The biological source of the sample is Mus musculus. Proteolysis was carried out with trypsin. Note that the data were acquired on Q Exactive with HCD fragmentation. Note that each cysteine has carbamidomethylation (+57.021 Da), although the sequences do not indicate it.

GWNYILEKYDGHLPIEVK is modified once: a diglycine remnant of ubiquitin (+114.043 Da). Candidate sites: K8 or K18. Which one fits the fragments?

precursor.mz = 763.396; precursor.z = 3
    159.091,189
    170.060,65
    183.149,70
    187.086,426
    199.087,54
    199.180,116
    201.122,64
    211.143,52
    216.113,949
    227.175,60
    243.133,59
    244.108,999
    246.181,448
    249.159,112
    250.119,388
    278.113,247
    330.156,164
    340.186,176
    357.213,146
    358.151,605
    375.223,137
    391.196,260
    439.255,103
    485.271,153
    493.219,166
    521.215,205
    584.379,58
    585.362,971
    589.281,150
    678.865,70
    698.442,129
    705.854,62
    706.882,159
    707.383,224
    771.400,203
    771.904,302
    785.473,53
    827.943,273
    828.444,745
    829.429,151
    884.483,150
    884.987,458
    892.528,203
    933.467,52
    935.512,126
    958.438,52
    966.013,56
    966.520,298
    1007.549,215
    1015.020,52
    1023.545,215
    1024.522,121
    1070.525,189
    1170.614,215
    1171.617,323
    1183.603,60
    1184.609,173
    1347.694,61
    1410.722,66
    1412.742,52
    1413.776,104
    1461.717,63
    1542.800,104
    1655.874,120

The modification is located at K8, i.e. GWNYILEK(+114.04)YDGHLPIEVK. K8 fits y2 at 246.181, y5 at 585.362 and y9 at 1007.549; the alternative, K18, fails to.

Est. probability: 0.99
Identified fragments: 159.091 W immonium | 183.149 internal LP-CO | 199.180 internal IL-CO | 211.143 internal LP | 216.113 a2 | 227.175 internal IL | 243.133 internal LE | 244.108 b2 | 246.181 y2 | 250.119 internal NY-CO | 278.113 internal NY | 330.156 a3 | 340.186 internal PIE | 357.213 y3-H2O | 358.151 b3 | 375.223 y3 | 391.196 internal NYI | 439.255 internal PIEV | 485.271 internal LEK(+114.04) | 493.219 a4 | 521.215 b4 | 585.362 y5 | 698.442 y6 | 706.882 y11^2 | 707.383 y11^2 isotope | 771.400 y12^2 | 771.904 y12^2 isotope | 827.943 y13^2 | 884.483 y14^2 | 892.528 y8 | 966.013 y15^2 | 1007.549 y9 | 1170.614 y10 | 1412.742 y11